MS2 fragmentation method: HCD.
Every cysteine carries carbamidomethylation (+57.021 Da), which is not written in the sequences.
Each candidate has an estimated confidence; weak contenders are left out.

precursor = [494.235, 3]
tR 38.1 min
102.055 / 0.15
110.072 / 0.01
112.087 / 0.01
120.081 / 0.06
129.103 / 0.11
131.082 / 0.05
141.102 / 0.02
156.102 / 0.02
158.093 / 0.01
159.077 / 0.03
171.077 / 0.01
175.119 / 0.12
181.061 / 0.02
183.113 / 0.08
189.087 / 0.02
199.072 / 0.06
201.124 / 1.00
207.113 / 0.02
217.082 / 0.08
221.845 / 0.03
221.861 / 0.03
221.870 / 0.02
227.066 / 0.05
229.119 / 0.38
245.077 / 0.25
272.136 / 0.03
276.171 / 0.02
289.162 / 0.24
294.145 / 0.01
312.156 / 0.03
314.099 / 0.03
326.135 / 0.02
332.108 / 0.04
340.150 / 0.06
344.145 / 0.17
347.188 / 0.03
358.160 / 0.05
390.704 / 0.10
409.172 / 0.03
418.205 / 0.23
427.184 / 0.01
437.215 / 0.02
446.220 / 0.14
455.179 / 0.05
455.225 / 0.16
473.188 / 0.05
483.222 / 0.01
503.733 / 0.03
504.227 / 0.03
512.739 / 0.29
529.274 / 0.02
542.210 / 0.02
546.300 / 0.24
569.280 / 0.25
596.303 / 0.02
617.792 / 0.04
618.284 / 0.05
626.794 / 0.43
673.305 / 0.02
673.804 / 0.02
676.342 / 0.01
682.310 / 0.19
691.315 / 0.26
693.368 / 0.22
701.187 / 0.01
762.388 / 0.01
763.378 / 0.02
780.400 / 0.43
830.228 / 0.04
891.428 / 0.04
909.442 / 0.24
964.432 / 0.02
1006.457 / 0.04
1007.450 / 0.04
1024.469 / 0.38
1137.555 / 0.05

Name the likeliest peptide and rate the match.
VEDLDESFKENR
Probability correct: 99%

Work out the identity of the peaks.
imm. E at 102.055; imm. R-NH3 at 112.087; imm. F at 120.081; y1-NH3 at 158.093; y1 at 175.119; internal ES-CO at 189.087; internal ES-H2O at 199.072; a2 at 201.124; internal ES at 217.082; internal ED-H2O at 227.066; b2 at 229.119; internal ED at 245.077; y2-NH3 at 272.136; internal FK at 276.171; y2 at 289.162; internal DES-H2O at 314.099; b3-H2O at 326.135; internal DES at 332.108; internal EDL-H2O at 340.150; b3 at 344.145; y5^2 at 347.188; internal EDL at 358.160; y6^2 at 390.704; y3 at 418.205; y7-H2O^2 at 446.220; y7^2 at 455.225; internal EDLD at 473.188; y8-H2O^2 at 503.733; y8-NH3^2 at 504.227; y8^2 at 512.739; y4-NH3 at 529.274; y4 at 546.300; y9^2 at 569.280; y10-H2O^2 at 617.792; y10-NH3^2 at 618.284; y10^2 at 626.794; y5-NH3 at 676.342; y11-H2O^2 at 682.310; y11^2 at 691.315; y5 at 693.368; y6-H2O at 762.388; y6-NH3 at 763.378; y6 at 780.400; y7-H2O at 891.428; y7 at 909.442; y8-H2O at 1006.457; y8-NH3 at 1007.450; y8 at 1024.469; y9 at 1137.555